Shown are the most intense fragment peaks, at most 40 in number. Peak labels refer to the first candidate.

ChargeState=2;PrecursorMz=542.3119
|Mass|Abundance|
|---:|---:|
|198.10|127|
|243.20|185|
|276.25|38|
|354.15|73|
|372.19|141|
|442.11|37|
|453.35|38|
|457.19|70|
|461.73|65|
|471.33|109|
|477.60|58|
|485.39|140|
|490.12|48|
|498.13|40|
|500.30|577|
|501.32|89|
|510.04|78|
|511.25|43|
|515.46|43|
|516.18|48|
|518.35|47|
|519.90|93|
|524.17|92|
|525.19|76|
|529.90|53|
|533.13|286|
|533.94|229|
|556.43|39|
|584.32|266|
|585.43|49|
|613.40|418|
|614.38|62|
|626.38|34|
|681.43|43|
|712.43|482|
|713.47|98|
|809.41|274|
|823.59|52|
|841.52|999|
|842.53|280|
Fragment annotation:
500.30: y4
613.40: y5 +I
712.43: y6 +V
841.52: y7 +E
485.39: y8²⁺ +K
243.20: b2 +(cam)-GK
372.19: b3 +E
471.33: b4 +V
584.32: b5 +I
681.43: b6 +P
823.59: y7-H2O
354.15: b3-H2O
453.35: b4-H2O
556.43: a5
533.13: p-H2O²⁺
501.32: y4 M+1
585.43: b5 M+1
614.38: y5 M+1
713.47: y6 M+1
842.53: y7 M+1
Likeliest peptide: (cam)-GKEVIPVER 0.75 / GK(cam)EVIPVER 0.10

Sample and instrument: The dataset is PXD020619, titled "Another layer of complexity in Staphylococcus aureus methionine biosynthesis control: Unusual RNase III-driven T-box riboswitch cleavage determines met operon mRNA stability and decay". Sample: Staphylococcus aureus subsp. aureus str. Newman. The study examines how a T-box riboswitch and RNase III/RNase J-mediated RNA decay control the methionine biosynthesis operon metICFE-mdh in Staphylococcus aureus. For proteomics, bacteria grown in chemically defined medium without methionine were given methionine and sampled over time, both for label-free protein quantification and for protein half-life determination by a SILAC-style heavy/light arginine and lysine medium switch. Sample details: strain: Newman; material: cells; medium: chemically defined medium without methionine; treatment: methionine addition after methionine deprivation; dose: 10 mM methionine; time: 240 min after methionine addition; method: Orbitrap Elite, label-free. Cleaved with trypsin. Spectra were acquired by CID fragmentation. Low-resolution MS/MS; allow 0.5 m/z on fragment masses.